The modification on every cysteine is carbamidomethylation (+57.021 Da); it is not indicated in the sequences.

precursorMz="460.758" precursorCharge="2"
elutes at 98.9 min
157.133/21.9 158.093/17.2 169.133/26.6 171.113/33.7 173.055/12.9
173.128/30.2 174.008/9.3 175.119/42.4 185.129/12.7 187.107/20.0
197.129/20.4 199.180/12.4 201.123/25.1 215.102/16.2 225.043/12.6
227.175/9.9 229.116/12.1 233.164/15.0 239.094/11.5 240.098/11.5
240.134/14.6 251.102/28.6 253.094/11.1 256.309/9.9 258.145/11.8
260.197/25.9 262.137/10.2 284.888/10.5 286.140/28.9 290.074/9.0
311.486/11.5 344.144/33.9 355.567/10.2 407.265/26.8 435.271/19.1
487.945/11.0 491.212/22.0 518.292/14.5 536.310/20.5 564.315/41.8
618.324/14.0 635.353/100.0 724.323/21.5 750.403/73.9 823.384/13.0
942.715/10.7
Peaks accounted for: 171.113 b2, 258.145 a3, 260.197 y2, 286.140 b3, 344.144 internal-DVE, 407.265 y3, 491.212 internal-DVEF, 536.310 y4, 750.403 y6
Peptide candidates:
  GLDVEFIK (0.99)
Mods: none
Chemical formula: C43H69N9O13
Monoisotopic mass: 919.5015 Da
Cleavages seen: 5 of 7
Protein match: Thymidylate kinase (tmk, O67099)
Position in protein: 104-111
Neutral mass: 919.501 Da

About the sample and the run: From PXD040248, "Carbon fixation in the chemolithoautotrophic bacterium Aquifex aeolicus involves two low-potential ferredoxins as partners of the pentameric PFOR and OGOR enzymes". Sample origin: Aquifex aeolicus. Sample details: strain: VF5; material: cells; medium: SME mineral medium with thiosulfate under H2/CO2; time: late exponential phase; extract: total protein extract (5% SDS), S-Trap digestion. The digestion used trypsin. How were the spectra acquired? On Q Exactive, using HCD.